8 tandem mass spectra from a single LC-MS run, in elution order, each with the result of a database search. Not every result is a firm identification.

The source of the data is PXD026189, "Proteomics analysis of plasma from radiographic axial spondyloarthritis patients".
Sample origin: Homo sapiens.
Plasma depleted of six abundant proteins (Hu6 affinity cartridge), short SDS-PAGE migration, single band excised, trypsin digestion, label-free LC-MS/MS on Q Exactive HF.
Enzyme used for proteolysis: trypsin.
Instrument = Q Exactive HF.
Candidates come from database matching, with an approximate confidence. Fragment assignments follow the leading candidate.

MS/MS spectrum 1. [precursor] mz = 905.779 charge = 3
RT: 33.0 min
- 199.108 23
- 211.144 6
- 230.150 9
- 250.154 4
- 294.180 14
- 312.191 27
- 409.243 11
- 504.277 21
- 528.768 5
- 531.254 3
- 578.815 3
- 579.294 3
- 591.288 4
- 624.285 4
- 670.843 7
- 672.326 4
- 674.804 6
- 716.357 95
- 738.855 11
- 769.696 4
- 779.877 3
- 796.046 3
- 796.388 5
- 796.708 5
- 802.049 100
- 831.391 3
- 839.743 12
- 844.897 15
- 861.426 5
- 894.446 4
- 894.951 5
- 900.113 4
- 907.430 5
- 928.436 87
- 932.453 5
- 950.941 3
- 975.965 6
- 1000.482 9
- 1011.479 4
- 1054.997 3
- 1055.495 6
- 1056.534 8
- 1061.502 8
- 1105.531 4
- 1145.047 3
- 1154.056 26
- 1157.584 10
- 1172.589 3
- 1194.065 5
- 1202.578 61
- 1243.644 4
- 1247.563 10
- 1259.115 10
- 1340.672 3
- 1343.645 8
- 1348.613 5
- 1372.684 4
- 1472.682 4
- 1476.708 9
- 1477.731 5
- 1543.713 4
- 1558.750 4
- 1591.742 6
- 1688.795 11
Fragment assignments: -
Best match: no reliable match
Measured neutral mass: 2714.315 Da

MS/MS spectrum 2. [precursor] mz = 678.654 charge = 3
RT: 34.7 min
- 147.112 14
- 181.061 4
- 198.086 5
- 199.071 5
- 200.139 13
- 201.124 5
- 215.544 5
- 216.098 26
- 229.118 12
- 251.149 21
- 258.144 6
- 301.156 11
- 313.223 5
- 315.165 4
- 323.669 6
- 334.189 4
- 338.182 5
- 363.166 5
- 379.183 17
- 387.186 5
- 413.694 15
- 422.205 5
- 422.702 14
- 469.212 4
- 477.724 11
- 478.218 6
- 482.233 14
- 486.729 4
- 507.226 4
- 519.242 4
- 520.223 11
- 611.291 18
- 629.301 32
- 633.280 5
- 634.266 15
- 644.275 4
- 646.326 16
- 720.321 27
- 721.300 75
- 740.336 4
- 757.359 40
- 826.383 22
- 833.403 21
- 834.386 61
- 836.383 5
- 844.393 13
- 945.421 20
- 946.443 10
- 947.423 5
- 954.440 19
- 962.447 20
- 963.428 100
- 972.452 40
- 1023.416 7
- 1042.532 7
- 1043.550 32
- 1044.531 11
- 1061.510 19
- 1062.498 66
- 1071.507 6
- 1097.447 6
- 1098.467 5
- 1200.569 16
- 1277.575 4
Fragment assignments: 147.112 [y1]; 198.086 [internal QS-H2O]; 201.124 [internal LS]; 216.098 [internal QS]; 229.118 [internal VE]; 251.149 [b2]; 258.144 [y2-H2O]; 315.165 [internal SQV]; 338.182 [b3]; 363.166 [internal SFQ]; 379.183 [b7 2+]; 387.186 [y3-H2O]; 413.694 [b8-H2O 2+]; 422.702 [b8 2+]; 477.724 [b9-H2O 2+]; 478.218 [b9-NH3 2+]; 482.233 [b5]; 486.729 [b9 2+]; 520.223 [y4]; 611.291 [b6-H2O]; 629.301 [b6]; 634.266 [y5]; 721.300 [y6]; 740.336 [b7-NH3]; 757.359 [b7]; 826.383 [b8-H2O]; 834.386 [y7]; 844.393 [b8]; 945.421 [y8-H2O]; 954.440 [b9-H2O]; 963.428 [y8]; 972.452 [b9]; 1062.498 [y9]; 1071.507 [b10]; 1200.569 [b11]; 1277.575 [y11]
Best match: IHSGSFQSQVELSNDQ[+0.9840]EK, 0.55; or IHSGSFQSQVELSN[+0.9840]DQEK, 0.40
Same sequence; the site is what is uncertain.
Measured neutral mass: 2032.940 Da

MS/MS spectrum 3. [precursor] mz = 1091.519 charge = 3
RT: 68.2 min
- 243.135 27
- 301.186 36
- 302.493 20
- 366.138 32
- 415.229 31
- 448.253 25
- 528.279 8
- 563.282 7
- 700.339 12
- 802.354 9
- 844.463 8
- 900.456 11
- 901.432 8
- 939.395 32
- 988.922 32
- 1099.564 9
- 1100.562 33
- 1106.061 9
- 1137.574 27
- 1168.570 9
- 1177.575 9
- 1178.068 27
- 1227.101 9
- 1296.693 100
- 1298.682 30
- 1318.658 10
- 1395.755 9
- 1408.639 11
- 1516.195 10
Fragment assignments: 243.135 [b2]; 301.186 [y3]; 448.253 [y4]; 563.282 [y5]; 700.339 [y6]; 900.456 [y8]; 939.395 [b17 2+]; 988.922 [b18 2+]; 1100.562 [y10]; 1168.570 [y22-H2O 2+]; 1177.575 [y22 2+]; 1227.101 [y23 2+]; 1296.693 [y12]; 1395.755 [y13]
Best match: LESEETMVLEAHDAQGDVPVTVTVHDFPGK, carrying a sodium ion in place of a proton (+21.982 Da) at an undetermined site, 0.40
Measured neutral mass: 3271.535 Da

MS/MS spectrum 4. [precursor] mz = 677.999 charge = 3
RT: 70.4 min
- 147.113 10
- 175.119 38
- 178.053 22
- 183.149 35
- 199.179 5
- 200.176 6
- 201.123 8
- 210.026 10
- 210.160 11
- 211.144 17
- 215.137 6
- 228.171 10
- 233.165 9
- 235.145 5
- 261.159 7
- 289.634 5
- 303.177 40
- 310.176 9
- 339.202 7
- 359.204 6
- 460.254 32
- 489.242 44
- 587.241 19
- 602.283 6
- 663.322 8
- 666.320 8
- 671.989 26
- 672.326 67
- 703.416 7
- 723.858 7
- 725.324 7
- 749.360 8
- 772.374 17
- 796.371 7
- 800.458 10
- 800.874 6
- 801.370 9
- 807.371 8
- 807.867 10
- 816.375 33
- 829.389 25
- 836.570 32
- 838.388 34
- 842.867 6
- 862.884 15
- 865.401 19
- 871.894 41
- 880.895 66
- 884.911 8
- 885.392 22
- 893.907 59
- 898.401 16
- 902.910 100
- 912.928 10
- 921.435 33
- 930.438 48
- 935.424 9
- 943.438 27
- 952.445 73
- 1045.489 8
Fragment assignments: -
Best match: no reliable match
Measured neutral mass: 2030.975 Da

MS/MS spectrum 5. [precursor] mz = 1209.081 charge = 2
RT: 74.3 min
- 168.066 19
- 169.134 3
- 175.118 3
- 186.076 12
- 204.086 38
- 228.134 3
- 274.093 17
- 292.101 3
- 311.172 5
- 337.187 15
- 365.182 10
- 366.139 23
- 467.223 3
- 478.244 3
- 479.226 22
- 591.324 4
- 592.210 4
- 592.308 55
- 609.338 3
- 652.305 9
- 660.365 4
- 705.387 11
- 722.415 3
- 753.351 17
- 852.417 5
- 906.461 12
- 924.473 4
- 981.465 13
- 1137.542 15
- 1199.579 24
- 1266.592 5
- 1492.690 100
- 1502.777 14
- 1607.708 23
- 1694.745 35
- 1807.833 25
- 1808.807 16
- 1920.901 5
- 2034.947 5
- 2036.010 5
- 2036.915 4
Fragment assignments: 175.118 [y1]; 228.134 [internal NL]; 311.172 [internal PVN]; 365.182 [b4-NH3]; 467.223 [y3]; 478.244 [b5-H2O]; 479.226 [b5-NH3]; 591.324 [b6-H2O]; 592.308 [b6-NH3]; 609.338 [b6]; 652.305 [y5]; 705.387 [b7-NH3]; 722.415 [b7]; 753.351 [y6]; 852.417 [y7]; 906.461 [b9-H2O]; 924.473 [b9]; 981.465 [y8]; 1137.542 [y10]; 1199.579 [parent-H2O 2+]; 1266.592 [y11]; 1492.690 [y13]; 1607.708 [y14]; 1694.745 [y15]; 1807.833 [y16]; 1920.901 [y17]; 2034.947 [y18]
Best match: QGPVNLLSDPEQ[+0.9840]GVEVTGQYER as its M+1 isotope, 0.90
Modified residues: deamidation on Q12
Molecular formula: C103H162N28O39
Measured neutral mass: 2416.147 Da (M+1 peak)

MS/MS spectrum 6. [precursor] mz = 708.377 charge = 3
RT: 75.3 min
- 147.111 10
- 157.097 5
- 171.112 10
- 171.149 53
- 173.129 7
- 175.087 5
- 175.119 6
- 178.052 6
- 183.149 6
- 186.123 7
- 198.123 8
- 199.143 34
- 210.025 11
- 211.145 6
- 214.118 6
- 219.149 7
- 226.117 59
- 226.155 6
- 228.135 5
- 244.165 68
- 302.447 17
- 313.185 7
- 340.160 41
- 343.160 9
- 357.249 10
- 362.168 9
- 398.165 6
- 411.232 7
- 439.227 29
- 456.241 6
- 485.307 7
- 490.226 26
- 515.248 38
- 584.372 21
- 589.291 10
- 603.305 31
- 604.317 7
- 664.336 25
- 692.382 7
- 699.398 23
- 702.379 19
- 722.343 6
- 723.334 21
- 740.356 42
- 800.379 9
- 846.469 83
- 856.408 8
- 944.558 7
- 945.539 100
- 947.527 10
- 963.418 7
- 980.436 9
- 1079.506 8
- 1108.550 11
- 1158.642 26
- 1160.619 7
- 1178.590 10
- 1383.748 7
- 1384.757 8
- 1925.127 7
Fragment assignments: 147.111 [y1]; 171.149 [a2]; 183.149 [internal IP-CO]; 186.123 [internal VN-CO]; 198.123 [internal PQ-CO]; 199.143 [b2]; 211.145 [internal IP]; 214.118 [internal VN]; 226.117 [internal PQ]; 226.155 [y2-H2O]; 228.135 [internal VQ]; 244.165 [y2]; 313.185 [b3]; 340.160 [internal PQN]; 343.160 [internal DVQ]; 357.249 [y3]; 362.168 [internal VFD]; 439.227 [internal PQNV]; 456.241 [internal DVQI]; 485.307 [y4]; 490.226 [internal FDVQ]; 515.248 [b5]; 584.372 [y5]; 604.317 [y16 3+]; 664.336 [internal PQPQNV]; 692.382 [y12 2+]; 699.398 [y6]; 702.379 [parent-H2O 3+]; 722.343 [b7-H2O]; 723.334 [b7-NH3]; 740.356 [b7]; 846.469 [y7]; 945.539 [y8]; 1079.506 [b10]; 1158.642 [y10]; 1178.590 [b11]; 1383.748 [y12]; 1384.757 [y12 M+1]
Best match: VVNN[+0.9840]SPQPQNVVFDVQIPK, 0.65; or VVNNSPQ[+0.9840]PQNVVFDVQIPK, 0.15; or VVN[+0.9840]NSPQPQNVVFDVQIPK, 0.10
Same sequence; the site is what is uncertain.
Measured neutral mass: 2122.109 Da

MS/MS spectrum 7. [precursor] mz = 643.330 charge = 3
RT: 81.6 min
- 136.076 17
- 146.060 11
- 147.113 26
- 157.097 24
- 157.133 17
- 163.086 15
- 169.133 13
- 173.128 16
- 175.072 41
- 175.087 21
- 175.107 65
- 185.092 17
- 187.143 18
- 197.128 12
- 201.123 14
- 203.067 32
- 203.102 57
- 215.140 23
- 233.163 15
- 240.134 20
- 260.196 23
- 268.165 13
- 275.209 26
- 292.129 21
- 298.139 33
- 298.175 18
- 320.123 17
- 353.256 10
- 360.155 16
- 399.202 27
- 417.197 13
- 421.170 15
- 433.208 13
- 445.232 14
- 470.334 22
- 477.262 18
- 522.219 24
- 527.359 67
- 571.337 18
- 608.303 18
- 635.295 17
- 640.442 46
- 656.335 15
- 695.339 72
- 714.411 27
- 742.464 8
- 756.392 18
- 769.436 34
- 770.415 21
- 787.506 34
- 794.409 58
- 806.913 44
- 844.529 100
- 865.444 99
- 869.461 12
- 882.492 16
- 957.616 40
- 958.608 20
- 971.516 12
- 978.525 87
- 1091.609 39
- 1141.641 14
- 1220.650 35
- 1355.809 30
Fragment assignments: 147.113 [y1]; 175.072 [a2]; 203.067 [b2]; 275.209 [y2]; 298.139 [b3-H2O]; 417.197 [b4]; 421.170 [internal TW[+3.9949]E]; 433.208 [internal W[+3.9949]EI]; 477.262 [y4]; 522.219 [internal TTW[+3.9949]E]; 608.303 [y5]; 695.339 [y6]; 756.392 [y13 2+]; 794.409 [y7]; 806.913 [y14 2+]; 865.444 [y8]; 978.525 [y9]; 1091.609 [y10]; 1220.650 [y11]
Best match: DSITTW[+3.9949]EILAVSMSDKK, 0.85
Modified residues: oxidation to kynurenine on W6
Molecular formula: C83H138N20O30S
Measured neutral mass: 1926.968 Da

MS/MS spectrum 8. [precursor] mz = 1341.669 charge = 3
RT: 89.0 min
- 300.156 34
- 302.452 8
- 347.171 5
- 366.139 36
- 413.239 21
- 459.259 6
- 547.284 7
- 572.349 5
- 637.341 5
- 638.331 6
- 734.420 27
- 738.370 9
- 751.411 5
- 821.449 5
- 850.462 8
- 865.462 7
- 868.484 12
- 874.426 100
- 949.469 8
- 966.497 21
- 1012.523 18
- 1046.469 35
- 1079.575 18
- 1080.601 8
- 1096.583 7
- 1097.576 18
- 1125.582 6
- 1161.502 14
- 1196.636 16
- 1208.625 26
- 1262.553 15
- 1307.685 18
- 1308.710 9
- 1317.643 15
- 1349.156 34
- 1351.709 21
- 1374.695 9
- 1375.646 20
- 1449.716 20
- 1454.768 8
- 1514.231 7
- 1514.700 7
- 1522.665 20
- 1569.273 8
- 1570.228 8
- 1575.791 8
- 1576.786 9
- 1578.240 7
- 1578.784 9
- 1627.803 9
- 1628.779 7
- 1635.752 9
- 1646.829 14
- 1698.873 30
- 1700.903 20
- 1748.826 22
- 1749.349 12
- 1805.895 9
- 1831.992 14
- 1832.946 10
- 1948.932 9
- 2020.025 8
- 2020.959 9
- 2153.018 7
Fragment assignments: 300.156 [b3]; 413.239 [b4]; 547.284 [y5]; 751.411 [b7-H2O]; 850.462 [b8-H2O]; 868.484 [b8]; 874.426 [y8]; 1046.469 [y10]; 1125.582 [b10]; 1161.502 [y11]; 1262.553 [y12]; 1307.685 [b12-H2O]; 1375.646 [y13]; 1449.716 [y27 2+]; 1514.231 [y28 2+]; 1522.665 [y14]; 1569.273 [y29-H2O 2+]; 1578.240 [y29 2+]; 1627.803 [y30 2+]; 1635.752 [y15]; 1748.826 [y16]; 1749.349 [y32 2+]; 1805.895 [y33 2+]; 1948.932 [y18]; 2020.025 [y19]
Best match: GIEILN[+0.9840]QVQESLPELSN[+0.9840]HASILIM[+15.9949]LTDGDPTEGVTDR, 0.50; or GIEILNQ[+0.9840]VQESLPELSN[+0.9840]HASILIM[+15.9949]LTDGDPTEGVTDR, 0.45
Same sequence; the site is what is uncertain.
Measured neutral mass: 4021.985 Da